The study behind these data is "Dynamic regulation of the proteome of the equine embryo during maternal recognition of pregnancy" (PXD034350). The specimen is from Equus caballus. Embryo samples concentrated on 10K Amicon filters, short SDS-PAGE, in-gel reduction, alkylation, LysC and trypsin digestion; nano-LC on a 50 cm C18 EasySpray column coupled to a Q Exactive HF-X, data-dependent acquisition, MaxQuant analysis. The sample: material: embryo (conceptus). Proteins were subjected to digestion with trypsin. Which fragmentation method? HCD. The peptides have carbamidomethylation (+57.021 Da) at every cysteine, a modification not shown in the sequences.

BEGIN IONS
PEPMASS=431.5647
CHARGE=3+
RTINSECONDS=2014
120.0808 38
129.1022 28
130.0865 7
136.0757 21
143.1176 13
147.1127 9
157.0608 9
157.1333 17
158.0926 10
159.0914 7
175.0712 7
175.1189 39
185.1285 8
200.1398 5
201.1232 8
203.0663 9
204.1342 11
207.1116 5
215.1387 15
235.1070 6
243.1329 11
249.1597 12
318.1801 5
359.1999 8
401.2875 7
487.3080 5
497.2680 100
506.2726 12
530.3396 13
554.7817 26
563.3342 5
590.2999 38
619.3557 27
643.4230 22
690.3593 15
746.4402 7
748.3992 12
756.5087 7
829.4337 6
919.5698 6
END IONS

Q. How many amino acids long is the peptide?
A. Length: 10 residues.

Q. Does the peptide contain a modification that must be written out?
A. No reportable modification.

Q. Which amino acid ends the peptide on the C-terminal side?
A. Arginine, written R.

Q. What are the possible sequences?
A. LADFRCELLR
Posterior probability: 99%
Other candidates: none in contention

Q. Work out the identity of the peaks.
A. 120.0808 = imm(F), 157.1333 = a2, 158.0926 = y1-NH3, 175.1189 = y1, 185.1285 = b2, 215.1387 = int(EL-CO), 243.1329 = int(EL), 401.2875 = y3, 497.2680 = y7++, 554.7817 = y8++, 590.2999 = y9++, 690.3593 = y5, 829.4337 = y6-NH3

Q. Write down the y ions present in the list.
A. y1, y3, y5, y7, y8 and y9.

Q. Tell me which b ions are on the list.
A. b2.